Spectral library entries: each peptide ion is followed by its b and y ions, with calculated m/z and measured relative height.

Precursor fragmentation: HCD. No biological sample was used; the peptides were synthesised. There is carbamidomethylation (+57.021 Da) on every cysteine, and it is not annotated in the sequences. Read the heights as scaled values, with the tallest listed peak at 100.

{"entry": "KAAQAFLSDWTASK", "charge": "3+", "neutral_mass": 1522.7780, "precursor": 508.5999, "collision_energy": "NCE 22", "peaks": {"147.113": [2, "y1"],"234.145": [5, "y2"],"235.640": [3, "b5^2"],"271.176": [1, "b3"],"296.658": [3, "y5^2"],"305.182": [5, "y3"],"309.174": [15, "b6^2"],"354.172": [2, "y6^2"],"365.716": [9, "b7^2"],"397.688": [14, "y7^2"],"399.235": [6, "b4"],"406.230": [14, "y4"],"409.232": [6, "b8^2"],"454.230": [11, "y8^2"],"466.745": [1, "b9^2"],"470.272": [48, "b5"],"527.764": [3, "y9^2"],"592.309": [25, "y5"],"617.341": [88, "b6"],"689.344": [2, "b13^2"],"698.349": [1, "y13^2"],"707.336": [29, "y6"],"730.425": [24, "b7"],"794.368": [100, "y7"],"817.457": [3, "b8"],"907.452": [32, "y8"],"932.484": [6, "b9"],"1054.520": [2, "y9"]}}

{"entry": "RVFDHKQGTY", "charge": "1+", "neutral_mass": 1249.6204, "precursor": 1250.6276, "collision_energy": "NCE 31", "peaks": {"403.245": [3, "b3"],"518.272": [100, "b4"],"596.304": [3, "y5"],"655.331": [3, "b5"],"733.363": [7, "y6"],"783.426": [5, "b6"],"911.485": [2, "b7"],"968.506": [1, "b8"],"995.458": [2, "y8"],"1069.554": [3, "b9"],"1094.526": [2, "y9"]}}

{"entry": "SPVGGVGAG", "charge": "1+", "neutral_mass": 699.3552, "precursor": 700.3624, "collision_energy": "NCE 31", "peaks": {"185.092": [31, "b2"],"204.098": [30, "y3"],"284.160": [29, "b3"],"303.166": [11, "y4"],"341.182": [22, "b4"],"398.203": [63, "b5"],"417.209": [23, "y6"],"497.272": [100, "b6"],"554.293": [16, "b7"],"613.330": [13, "y8"],"625.330": [34, "b8"]}}

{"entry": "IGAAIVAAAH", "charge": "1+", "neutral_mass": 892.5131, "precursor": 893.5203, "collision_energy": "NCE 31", "peaks": {"156.077": [48, "y1"],"227.114": [33, "y2"],"242.150": [17, "b3"],"298.151": [55, "y3"],"313.187": [100, "b4"],"369.188": [81, "y4"],"426.271": [51, "b5"],"468.257": [53, "y5"],"525.340": [21, "b6"],"581.341": [14, "y6"],"596.377": [26, "b7"],"667.414": [44, "b8"],"738.451": [34, "b9"]}}

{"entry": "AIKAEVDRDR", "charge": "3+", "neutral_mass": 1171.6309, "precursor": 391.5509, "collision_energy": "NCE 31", "peaks": {"175.119": [32, "y1"],"185.128": [4, "b2"],"223.627": [6, "y3^2"],"290.146": [2, "y2"],"330.675": [6, "y5^2"],"395.196": [6, "y6^2"],"430.715": [54, "y7^2"],"446.247": [4, "y3"],"494.762": [100, "y8^2"],"551.304": [9, "y9^2"]}}

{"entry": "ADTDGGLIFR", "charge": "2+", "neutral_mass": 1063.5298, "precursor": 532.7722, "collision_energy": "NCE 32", "peaks": {"175.119": [13, "y1"],"187.071": [37, "b2"],"288.119": [9, "b3"],"322.187": [26, "y2"],"403.146": [2, "b4"],"435.271": [35, "y3"],"439.740": [4, "y8^2"],"517.189": [1, "b6"],"548.355": [13, "y4"],"605.377": [27, "y5"],"630.273": [2, "b7"],"662.398": [100, "y6"],"777.425": [59, "y7"],"878.473": [35, "y8"],"993.500": [6, "y9"]}}

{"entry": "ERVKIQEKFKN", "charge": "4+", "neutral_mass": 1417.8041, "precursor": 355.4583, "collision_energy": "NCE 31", "peaks": {"133.061": [69, "y1"],"204.616": [17, "y3^2"],"261.156": [70, "y2"],"286.151": [94, "b2"],"313.703": [25, "b5^2"],"385.219": [54, "b3"],"386.893": [22, "b9^3"],"408.224": [60, "y3"],"429.591": [67, "b10^3"],"442.253": [19, "b7^2"],"506.301": [35, "b8^2"],"513.314": [100, "b4"],"536.319": [17, "y4"],"579.835": [37, "b9^2"],"754.457": [18, "b6"]}}

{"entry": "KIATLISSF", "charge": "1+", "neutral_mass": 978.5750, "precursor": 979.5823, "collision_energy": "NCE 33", "peaks": {"166.086": [4, "y1"],"242.186": [10, "b2"],"253.118": [10, "y2"],"313.223": [21, "b3"],"340.150": [7, "y3"],"414.271": [21, "b4"],"453.234": [6, "y4"],"527.355": [95, "b5"],"640.439": [100, "b6"],"727.471": [31, "b7"],"814.503": [23, "b8"]}}

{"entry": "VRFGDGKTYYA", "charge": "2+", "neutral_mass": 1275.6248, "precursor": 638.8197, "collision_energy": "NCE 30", "peaks": {"253.118": [100, "y2"],"256.177": [20, "b2"],"380.709": [9, "b7^2"],"416.182": [12, "y3"],"431.233": [29, "b8^2"],"512.764": [81, "b9^2"],"517.229": [5, "y4"],"575.294": [58, "b5"],"589.285": [5, "y10^2"],"594.296": [61, "b10^2"],"632.315": [17, "b6"],"702.346": [17, "y6"],"760.410": [85, "b7"],"861.458": [36, "b8"],"1021.463": [7, "y9"],"1024.521": [48, "b9"]}}

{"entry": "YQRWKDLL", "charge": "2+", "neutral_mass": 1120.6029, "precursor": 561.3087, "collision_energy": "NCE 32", "peaks": {"132.102": [15, "y1"],"245.186": [20, "y2"],"292.129": [12, "b2"],"381.706": [14, "b5^2"],"439.219": [100, "b6^2"],"448.230": [25, "b3"],"479.777": [7, "y7^2"],"495.761": [72, "b7^2"],"634.310": [11, "b4"],"762.405": [53, "b5"],"830.488": [26, "y6"],"877.432": [94, "b6"],"958.547": [10, "y7"],"990.516": [10, "b7"]}}

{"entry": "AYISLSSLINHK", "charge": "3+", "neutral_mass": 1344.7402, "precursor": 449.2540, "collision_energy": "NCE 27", "peaks": {"147.113": [11, "y1"],"235.108": [57, "b2"],"284.172": [10, "y2"],"312.695": [2, "y5^2"],"348.192": [3, "b3"],"356.211": [4, "y6^2"],"398.215": [21, "y3"],"399.727": [23, "y7^2"],"435.224": [2, "b4"],"456.269": [36, "y8^2"],"499.785": [100, "y9^2"],"511.299": [28, "y4"],"556.327": [93, "y10^2"],"624.383": [14, "y5"],"637.859": [10, "y11^2"],"711.415": [35, "y6"],"798.447": [85, "y7"],"911.531": [26, "y8"],"998.563": [35, "y9"]}}